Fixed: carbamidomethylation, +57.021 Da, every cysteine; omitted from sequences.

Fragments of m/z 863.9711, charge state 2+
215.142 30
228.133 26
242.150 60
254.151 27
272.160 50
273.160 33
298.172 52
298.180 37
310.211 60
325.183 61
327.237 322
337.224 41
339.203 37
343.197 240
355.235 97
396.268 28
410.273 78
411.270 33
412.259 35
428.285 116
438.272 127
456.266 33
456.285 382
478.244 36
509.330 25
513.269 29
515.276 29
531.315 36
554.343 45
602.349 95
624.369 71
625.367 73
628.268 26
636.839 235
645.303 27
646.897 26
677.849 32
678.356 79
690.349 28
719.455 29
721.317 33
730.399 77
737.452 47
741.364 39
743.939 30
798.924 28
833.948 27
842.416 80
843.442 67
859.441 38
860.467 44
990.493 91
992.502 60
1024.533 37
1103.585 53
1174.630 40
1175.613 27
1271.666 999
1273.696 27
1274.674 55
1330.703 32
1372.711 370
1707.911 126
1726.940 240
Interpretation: IAGITPAIMEQALAQ(+0.98)AK
Assignment confidence: high, 90%
PTMs: deamidation on Q15
Precursor mass error: -3.4 ppm
Explained intensity: 69%
Source protein: Polyribonucleotide nucleotidyltransferase (pnp, B8GWZ0)
Organism: Caulobacter vibrioides
Measured neutral mass: 1725.928 Da
Stretches of unproven order: I1-G3, L13-K17
Assignments:
y12 1271.666
b5 456.285
y13 1372.711
a4 327.237
int(AGIT) 343.197
parent 1726.940
b5-H2O 438.272
a5 428.285
b4 355.235
y6 602.349
y9 990.493
y8-NH3 842.416
y13-NH3++ 678.356
y7 730.399
b7 624.369
b3 242.150
y10 1103.585
int(GIT) 272.160
b8 737.452
b4-H2O 337.224
y11 1174.630
y8 859.441
y5 531.315
y13-H2O++ 677.849
b8-H2O 719.455
y16-NH3++ 798.924
int(GIT-H2O) 254.151

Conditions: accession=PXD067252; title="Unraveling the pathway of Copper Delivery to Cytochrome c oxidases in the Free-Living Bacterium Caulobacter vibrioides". Species of origin: Caulobacter vibrioides NA1000. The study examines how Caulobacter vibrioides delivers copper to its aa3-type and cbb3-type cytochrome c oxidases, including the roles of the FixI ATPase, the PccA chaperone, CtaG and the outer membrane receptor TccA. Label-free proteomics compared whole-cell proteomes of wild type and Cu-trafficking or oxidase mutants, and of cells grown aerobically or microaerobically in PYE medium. The sample: strain: NA1000; material: whole cells. Proteins were digested with trypsin. Spectrometer: timsTOF Pro.